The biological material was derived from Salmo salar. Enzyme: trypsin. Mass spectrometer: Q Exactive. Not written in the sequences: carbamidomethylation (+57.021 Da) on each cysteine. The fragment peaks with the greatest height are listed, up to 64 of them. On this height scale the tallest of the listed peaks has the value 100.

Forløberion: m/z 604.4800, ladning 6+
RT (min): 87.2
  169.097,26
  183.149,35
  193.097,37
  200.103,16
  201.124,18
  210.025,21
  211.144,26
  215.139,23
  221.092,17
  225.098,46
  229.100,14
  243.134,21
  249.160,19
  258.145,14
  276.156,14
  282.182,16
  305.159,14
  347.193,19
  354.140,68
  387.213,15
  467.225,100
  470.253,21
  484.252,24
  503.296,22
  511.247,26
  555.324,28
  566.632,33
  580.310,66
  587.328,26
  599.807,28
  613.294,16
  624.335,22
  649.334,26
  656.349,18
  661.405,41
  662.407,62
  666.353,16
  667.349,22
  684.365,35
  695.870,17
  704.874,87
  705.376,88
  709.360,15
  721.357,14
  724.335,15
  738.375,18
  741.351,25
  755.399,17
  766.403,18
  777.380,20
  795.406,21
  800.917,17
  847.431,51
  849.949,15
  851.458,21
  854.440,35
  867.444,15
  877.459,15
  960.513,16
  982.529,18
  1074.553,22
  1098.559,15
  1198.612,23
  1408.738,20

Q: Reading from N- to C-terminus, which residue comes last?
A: It is lysine (K).

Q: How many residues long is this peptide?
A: The peptide has 32 residues.

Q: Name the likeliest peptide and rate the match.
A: SHELISQAQGYLEEGKTQITPLTDKIQEHAEK (confidence 99%)

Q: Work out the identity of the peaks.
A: int. PL-28 at 183.15; int. GY-28 at 193.10; int. QA at 200.10; int. IS at 201.12; int. PL at 211.14; int. IT at 215.14; int. GY at 221.09; b2 at 225.10; int. EL at 243.13; y2-18 at 258.15; y2 at 276.16; y3 at 347.19; b3 at 354.14; b4 at 467.23; y12(3+) at 470.25; y4 at 484.25; b5 at 580.31; y10(2+) at 599.81; y5 at 613.29; b6-18 at 649.33; y11(2+) at 656.35; y12-18(2+) at 695.87; y12(2+) at 704.87; y12(2+)+i at 705.38; y6 at 741.35; y13(2+) at 755.40; b7 at 795.41; y7 at 854.44; y8 at 982.53; b20-18(2+) at 1098.56; y10 at 1198.61; y12 at 1408.74

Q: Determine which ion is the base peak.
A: The ion at m/z 467.225 is b4, corresponding to the first 4 residues (SHEL), charge 1+.

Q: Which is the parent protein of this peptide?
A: Type-4 ice-structuring protein LS-12 (AFP4, B5XDA4), residues 47 to 78.